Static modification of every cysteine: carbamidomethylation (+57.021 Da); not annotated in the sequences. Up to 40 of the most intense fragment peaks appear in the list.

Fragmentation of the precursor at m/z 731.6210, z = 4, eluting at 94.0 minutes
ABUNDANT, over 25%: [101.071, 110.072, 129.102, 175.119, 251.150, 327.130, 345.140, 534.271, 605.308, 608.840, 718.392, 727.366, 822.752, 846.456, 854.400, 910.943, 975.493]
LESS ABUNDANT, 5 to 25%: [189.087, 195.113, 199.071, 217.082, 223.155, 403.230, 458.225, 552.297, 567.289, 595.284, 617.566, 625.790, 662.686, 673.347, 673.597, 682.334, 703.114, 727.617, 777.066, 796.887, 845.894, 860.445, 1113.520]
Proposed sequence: DTQLHLDDALRGQEDLKEQLAMVER, firm
Theoretical neutral mass: 2922.4505 Da
Matched intensity: 84%
Bonds covered: 15 of 24
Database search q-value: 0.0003
Stretches of unproven order: D1-T2, L6-D8, A9-E14, V23-E24
Annotated peaks: y1 +R = 175.119, y3 +VE = 403.230, y4 +M = 534.271, y5 +A = 605.308, y6 +L = 718.392, y7 +Q = 846.456, y8 +E = 975.493, y9++ +K = 552.297, y10++ +L = 608.840, y17+++ = 662.686, y20+++ +LDD = 777.066, y21+++ +H = 822.752, y22+++ +L = 860.445, b2 +DT = 217.082, b3 +Q = 345.140, b4 +L = 458.225, b5 +H = 595.284, b14++ = 796.887, b15++ +D = 854.400, b16++ +L = 910.943, b2-H2O = 199.071, b3-H2O = 327.130, b15-NH3++ = 845.894, a2 = 189.087, a5 = 567.289, prec-NH3++++ = 727.366, internal LH-CO = 223.155, internal LH = 251.150, imm(Q) = 101.071, imm(H) = 110.072, prec-NH3++++ isotope = 727.617

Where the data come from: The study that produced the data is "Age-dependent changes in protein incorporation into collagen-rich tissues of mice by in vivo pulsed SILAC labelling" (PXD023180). The sample originates from Mus musculus. Proteins were subjected to digestion with trypsin. Fragmentation: HCD.